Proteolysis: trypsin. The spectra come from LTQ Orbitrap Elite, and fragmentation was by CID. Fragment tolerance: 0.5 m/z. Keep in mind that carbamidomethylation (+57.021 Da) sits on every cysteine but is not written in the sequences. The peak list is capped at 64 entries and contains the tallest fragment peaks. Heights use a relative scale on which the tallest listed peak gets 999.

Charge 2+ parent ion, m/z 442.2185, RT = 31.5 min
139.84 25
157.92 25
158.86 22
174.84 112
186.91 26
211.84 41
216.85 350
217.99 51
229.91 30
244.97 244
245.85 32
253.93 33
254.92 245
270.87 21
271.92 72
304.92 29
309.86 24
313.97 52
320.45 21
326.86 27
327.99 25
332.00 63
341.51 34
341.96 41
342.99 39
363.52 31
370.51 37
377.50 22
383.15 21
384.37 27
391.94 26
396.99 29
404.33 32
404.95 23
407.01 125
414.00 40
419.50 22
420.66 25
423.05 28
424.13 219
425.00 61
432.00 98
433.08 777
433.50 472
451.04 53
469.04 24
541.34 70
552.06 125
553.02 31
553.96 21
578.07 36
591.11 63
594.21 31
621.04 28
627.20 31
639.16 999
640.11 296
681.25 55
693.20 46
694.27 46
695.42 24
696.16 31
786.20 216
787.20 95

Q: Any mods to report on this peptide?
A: No reportable modification.

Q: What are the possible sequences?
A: PFSTFER
ID confidence: probable, 90%

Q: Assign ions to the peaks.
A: 639.16 is y5 | 433.50 is parent-18^2 | 216.85 is a2 | 640.11 is y5 iso1 | 244.97 is b2 | 786.20 is y6 | 552.06 is y4 | 174.84 is y1 | 787.20 is y6 iso1 | 332.00 is b3 | 451.04 is y3 | 313.97 is b3-18 | 553.02 is y4 iso1 | 157.92 is y1-17

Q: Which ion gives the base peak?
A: m/z 639.16: y5, the last 5 residues (STFER), charge 1+.